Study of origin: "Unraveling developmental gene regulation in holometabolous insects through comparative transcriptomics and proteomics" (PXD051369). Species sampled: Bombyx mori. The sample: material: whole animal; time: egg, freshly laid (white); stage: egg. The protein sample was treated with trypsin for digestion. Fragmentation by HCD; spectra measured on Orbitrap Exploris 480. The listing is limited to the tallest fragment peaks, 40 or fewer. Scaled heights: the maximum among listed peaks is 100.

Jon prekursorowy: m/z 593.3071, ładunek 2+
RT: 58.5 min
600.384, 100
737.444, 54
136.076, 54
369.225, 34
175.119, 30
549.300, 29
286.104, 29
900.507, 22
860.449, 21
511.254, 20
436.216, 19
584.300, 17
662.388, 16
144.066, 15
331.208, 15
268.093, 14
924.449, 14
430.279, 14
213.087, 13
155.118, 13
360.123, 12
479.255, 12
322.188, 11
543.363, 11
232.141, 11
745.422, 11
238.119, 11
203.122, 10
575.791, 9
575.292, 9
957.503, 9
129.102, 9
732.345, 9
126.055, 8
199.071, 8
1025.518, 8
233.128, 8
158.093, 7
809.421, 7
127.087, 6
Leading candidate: [+42.0106]-ENYHGLVGVR [85%]; or something unlisted [15%]
PTMs: acetylation on the N-terminus
Intensity explained: 57%
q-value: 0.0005
Source protein: Protein disulfide-isomerase (erp57, Q587N3)
Position in protein: 233-242
Protein's organism: Bombyx mori
Measured neutral mass: 1184.600 Da
Order not fixed by the main ion series: E1-N2, G8-V9
What each peak is:
600.384, 100 "y6"
737.444, 54 "y7"
136.076, 54 "immonium Y"
369.225, 34 "y7^2+"
175.119, 30 "y1"
549.300, 29 "?"
286.104, 29 "b2"
900.507, 22 "y8"
860.449, 21 "?"
511.254, 20 "?"
436.216, 19 "?"
584.300, 17 "prec-18^2+"
662.388, 16 "?"
144.066, 15 "a1"
331.208, 15 "y3"
268.093, 14 "b2-18"
924.449, 14 "?"
430.279, 14 "y4"
213.087, 13 "?"
155.118, 13 "?"
360.123, 12 "?"
479.255, 12 "?"
322.188, 11 "?"
543.363, 11 "y5"
232.141, 11 "?"
745.422, 11 "?"
238.119, 11 "?"
203.122, 10 "?"
575.791, 9 "?"
575.292, 9 "?"
957.503, 9 "?"
129.102, 9 "?"
732.345, 9 "?"
126.055, 8 "?"
199.071, 8 "?"
1025.518, 8 "?"
233.128, 8 "?"
158.093, 7 "y1-17"
809.421, 7 "?"
127.087, 6 "?"